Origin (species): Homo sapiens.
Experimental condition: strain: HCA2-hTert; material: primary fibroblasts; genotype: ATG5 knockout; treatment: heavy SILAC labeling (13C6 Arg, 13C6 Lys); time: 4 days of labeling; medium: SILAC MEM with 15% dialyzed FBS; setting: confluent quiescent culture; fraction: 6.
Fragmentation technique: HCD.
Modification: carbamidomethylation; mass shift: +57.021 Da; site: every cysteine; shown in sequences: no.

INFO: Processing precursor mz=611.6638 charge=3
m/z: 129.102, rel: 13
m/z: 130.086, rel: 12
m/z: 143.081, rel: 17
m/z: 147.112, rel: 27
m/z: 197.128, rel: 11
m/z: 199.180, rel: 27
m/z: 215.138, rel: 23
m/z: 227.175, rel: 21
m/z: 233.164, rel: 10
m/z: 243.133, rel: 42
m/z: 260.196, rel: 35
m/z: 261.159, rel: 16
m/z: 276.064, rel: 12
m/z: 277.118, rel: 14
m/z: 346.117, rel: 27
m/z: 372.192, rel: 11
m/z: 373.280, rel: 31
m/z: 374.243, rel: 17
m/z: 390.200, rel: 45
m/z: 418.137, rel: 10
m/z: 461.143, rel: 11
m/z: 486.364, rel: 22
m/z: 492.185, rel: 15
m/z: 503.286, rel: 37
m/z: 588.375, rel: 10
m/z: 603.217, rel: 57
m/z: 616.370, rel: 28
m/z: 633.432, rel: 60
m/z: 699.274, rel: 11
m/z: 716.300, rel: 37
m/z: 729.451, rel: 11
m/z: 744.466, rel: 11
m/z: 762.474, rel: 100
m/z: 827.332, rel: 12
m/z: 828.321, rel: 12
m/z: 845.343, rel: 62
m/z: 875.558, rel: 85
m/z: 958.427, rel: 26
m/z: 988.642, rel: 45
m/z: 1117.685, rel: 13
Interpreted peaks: y6 = 762.47 | y7 = 875.56 | b8 = 845.34 | y5 = 633.43 | b6 = 603.22 | internal LEF = 390.20 | y8 = 988.64 | internal LE = 243.13 | b7 = 716.30 | internal ILEF = 503.29 | y2 = 260.20 | y3 = 373.28 | internal IL-CO = 199.18 | y1 = 147.11 | internal CGQ = 346.12 | b9 = 958.43 | internal LE-CO = 215.14 | y4 = 486.36 | internal IL = 227.18 | internal FLL = 374.24 | b2 = 143.08 | internal FL = 261.16 | internal EF = 277.12 | y1-H2O = 129.10 | y9 = 1117.69 | b8-NH3 = 828.32 | b8-H2O = 827.33 | internal DC = 276.06 | y1-NH3 = 130.09 | y6-H2O = 744.47 | internal LEF-H2O = 372.19 | internal DCGQ = 461.14 | b7-NH3 = 699.27 | b4 = 418.14 | internal FL-CO = 233.16
Assignment: AADCGQLEILEFLLLK - 0.99
Molecular formula: C83H137N19O25S; Precursor error: -3.2 ppm; From protein: Myotrophin (MTPN, P58546); Protein's organism: Homo sapiens; Neutral mass: 1831.970 Da; Order taken from the database: D3-C4, G5-Q6